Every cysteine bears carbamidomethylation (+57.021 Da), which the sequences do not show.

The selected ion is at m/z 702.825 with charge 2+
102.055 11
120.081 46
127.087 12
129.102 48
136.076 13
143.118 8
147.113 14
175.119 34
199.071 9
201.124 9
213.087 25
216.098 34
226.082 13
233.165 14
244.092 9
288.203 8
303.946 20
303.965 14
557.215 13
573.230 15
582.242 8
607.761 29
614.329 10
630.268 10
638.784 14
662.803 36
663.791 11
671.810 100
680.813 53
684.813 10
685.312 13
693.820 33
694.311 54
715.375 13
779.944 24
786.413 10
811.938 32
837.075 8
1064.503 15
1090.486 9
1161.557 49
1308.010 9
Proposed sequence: NEPDYATLYYR (0.99)
Modifications: none
Theoretical neutral mass: 1403.6357 Da
Matched intensity: 32%
Protein: NEDD4-binding protein 3 (N4bp3, Q8C7U1)
Protein positions: 75-85
Protein's organism: Mus musculus
Neutral mass: 1403.635 Da
Peaks accounted for: 102.055 = imm(E); 136.076 = imm(Y); 175.119 = y1; 216.098 = a2; 226.082 = b2-H2O; 244.092 = b2; 614.329 = y4; 693.820 = precursor-H2O++; 694.311 = precursor-NH3++; 715.375 = y5; 786.413 = y6; 1064.503 = y8; 1161.557 = y9

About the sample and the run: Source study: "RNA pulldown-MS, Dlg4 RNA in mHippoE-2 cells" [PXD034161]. Origin (species): Mus musculus. Recorded for this sample: strain: mHippoE-2; material: hippocampal cell line lysate; extract: RNA pulldown, streptavidin-agarose, biotin elution. The peptides result from digestion with trypsin. The measurements were made on Q Exactive HF.